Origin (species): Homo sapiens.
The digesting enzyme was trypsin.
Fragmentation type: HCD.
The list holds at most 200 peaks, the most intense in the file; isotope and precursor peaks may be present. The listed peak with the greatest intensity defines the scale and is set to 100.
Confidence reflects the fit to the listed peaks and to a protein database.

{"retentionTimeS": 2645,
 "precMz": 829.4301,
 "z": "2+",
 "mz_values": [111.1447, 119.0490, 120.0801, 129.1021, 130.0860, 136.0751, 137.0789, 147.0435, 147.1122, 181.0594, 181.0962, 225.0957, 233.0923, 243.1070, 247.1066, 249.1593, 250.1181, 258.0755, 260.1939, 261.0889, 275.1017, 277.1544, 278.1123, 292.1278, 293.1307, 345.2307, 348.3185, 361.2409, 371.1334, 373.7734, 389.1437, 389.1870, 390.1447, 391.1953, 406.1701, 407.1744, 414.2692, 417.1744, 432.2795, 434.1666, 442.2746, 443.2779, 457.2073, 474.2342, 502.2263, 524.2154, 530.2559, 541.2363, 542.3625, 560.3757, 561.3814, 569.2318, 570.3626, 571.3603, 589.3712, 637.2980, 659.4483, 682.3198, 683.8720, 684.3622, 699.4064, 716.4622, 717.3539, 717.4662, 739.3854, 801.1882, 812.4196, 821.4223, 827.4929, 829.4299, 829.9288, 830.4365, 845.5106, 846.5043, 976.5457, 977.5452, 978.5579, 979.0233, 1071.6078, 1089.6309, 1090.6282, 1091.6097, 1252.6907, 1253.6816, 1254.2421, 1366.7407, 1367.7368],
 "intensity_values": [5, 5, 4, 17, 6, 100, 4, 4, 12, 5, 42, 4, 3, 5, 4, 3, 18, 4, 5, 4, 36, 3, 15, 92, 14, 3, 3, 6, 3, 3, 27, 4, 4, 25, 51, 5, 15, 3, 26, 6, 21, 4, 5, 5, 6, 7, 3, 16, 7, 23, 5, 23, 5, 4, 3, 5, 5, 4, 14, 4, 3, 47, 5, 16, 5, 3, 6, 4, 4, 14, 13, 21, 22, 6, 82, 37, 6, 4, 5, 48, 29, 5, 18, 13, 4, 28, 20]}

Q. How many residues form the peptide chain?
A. Residue count: 14.

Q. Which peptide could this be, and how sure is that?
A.
- YQNYIMEGVKATIK (prob. 99%)

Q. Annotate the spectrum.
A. 129.1021 y1-18 | 130.0860 y1-17 | 136.0751 imm Y | 137.0789 imm Y M+1 | 147.1122 y1 | 233.0923 ME-28 internal | 243.1070 QN internal | 249.1593 YI-28 internal | 250.1181 NY-28 internal | 260.1939 y2 | 261.0889 ME internal | 275.1017 b2-17 | 277.1544 YI internal | 278.1123 NY internal | 292.1278 b2 | 293.1307 b2 M+1 | 361.2409 y3 | 389.1437 b3-17 | 390.1447 b3-17 M+1 | 391.1953 NYI internal | 406.1701 b3 | 407.1744 b3 M+1 | 414.2692 y4-18 | 432.2795 y4 | 541.2363 a4 | 542.3625 y5-18 | 560.3757 y5 | 561.3814 y5 M+1 | 569.2318 b4 | 659.4483 y6 | 682.3198 b5 | 683.8720 y12(2+) | 716.4622 y7 | 717.4662 y7 M+1 | 739.3854 y13-17(2+) | 827.4929 y8-18 | 829.4299 precursor(2+) | 829.9288 precursor(2+) M+1 | 830.4365 precursor(2+) M+2 | 845.5106 y8 | 976.5457 y9 | 977.5452 y9 M+1 | 1071.6078 y10-18 | 1089.6309 y10 | 1090.6282 y10 M+1 | 1252.6907 y11 | 1366.7407 y12 | 1367.7368 y12 M+1